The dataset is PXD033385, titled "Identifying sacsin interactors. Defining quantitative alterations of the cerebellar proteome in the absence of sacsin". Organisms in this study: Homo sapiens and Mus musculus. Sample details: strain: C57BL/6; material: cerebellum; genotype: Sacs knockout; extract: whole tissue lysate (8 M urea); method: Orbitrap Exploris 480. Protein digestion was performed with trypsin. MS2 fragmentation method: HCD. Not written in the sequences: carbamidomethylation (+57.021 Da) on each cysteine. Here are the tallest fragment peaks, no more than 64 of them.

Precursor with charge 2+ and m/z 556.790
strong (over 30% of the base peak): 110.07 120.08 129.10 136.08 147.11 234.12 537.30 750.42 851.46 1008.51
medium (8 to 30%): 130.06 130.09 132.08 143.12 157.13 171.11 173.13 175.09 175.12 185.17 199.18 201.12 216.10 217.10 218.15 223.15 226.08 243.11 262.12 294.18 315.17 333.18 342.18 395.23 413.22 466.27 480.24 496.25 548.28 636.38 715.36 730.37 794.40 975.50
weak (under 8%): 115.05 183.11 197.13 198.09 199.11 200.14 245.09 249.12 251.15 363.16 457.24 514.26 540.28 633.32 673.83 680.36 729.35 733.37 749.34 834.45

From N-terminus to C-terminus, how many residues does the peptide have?
10 residues in total.

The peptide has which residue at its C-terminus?
Lysine, i.e. K.

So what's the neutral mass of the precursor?
Taking the proton mass 1.00728 off the m/z and then multiplying by 2 gives 1111.565 Da.

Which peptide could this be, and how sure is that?
NFTNVAATFK
Match probability: 0.99

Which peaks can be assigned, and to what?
{"F immonium": 120.08, "y1-H2O": 129.10, "y1-NH3": 130.09, "VA-CO internal": 143.12, "y1": 147.11, "VA internal": 171.11, "TN-H2O internal": 198.09, "TN internal": 216.10, "a2": 234.12, "b2-NH3": 245.09, "FT internal": 249.12, "b2": 262.12, "y2": 294.18, "TNV internal": 315.17, "b3": 363.16, "y3": 395.23, "y4": 466.27, "y5": 537.30, "prec-NH3(2+)": 548.28, "y6": 636.38, "y7": 750.42, "y8": 851.46}

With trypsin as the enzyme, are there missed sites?
None.

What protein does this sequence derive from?
ATP-citrate synthase (ACLY, P53396, Homo sapiens), residues 346 to 355; the same sequence is also encoded elsewhere (other genes: 1).

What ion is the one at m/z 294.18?
That peak, m/z 294.18, is y2: the last 2 residues (FK), charge 1+.

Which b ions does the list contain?
b2 and b3.